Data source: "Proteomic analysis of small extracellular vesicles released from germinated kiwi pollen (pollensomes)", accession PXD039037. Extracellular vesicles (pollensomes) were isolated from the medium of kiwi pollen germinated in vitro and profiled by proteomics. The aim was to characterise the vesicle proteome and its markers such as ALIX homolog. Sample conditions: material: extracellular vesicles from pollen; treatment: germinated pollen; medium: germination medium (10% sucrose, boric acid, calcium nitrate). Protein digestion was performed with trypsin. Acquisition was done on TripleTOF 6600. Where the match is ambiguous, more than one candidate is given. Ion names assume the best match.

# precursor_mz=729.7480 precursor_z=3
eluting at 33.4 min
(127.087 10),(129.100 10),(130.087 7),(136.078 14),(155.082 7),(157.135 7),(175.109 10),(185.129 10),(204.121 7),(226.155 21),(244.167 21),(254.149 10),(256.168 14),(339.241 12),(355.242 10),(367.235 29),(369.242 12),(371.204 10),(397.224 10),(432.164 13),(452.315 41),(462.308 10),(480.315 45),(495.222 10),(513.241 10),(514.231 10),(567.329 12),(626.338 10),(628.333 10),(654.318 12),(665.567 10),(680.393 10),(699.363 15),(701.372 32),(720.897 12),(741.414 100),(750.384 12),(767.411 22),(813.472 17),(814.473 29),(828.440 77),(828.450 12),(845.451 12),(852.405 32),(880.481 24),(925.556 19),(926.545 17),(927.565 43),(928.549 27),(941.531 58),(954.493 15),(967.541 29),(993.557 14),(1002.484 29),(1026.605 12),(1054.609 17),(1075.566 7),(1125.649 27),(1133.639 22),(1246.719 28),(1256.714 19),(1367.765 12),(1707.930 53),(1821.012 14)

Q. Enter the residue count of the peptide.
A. Residues: 21.

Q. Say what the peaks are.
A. {"a2": 127.087, "y1-NH3": 130.087, "b2": 155.082, "internal AL-CO": 157.135, "internal AL": 185.129, "a3": 226.155, "y2": 244.167, "b3": 254.149, "y3-H2O": 339.241, "b4": 367.235, "y7(2+)": 371.204, "b5-H2O": 462.308, "b5": 480.315, "b11(2+)": 567.329, "y6-H2O": 626.338, "internal PDKNQA": 654.318, "b13(2+)": 680.393, "y7": 741.414, "y8": 828.450, "y16-H2O(2+)": 845.451, "y9": 941.531, "y18(2+)": 967.541, "y10": 1054.609, "y11": 1125.649, "b11": 1133.639, "b12": 1246.719, "y13": 1367.765, "y16": 1707.930, "y17": 1821.012}

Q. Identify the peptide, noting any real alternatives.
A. {"GPVLLPDKNQALLSPETGLPK": "near certain, 99%"}

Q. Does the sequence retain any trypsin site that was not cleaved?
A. The chain stayed uncut after K8, which makes 1.

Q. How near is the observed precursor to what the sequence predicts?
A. Since the calculated m/z is 729.7510, the error works out to -4.1 ppm.

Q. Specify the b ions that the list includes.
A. b2, b3, b4, b5, b11, b12 and b13.

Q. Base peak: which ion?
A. The ion y7 gives the peak at m/z 741.414; it corresponds to the last 7 residues (PETGLPK), charge 1+.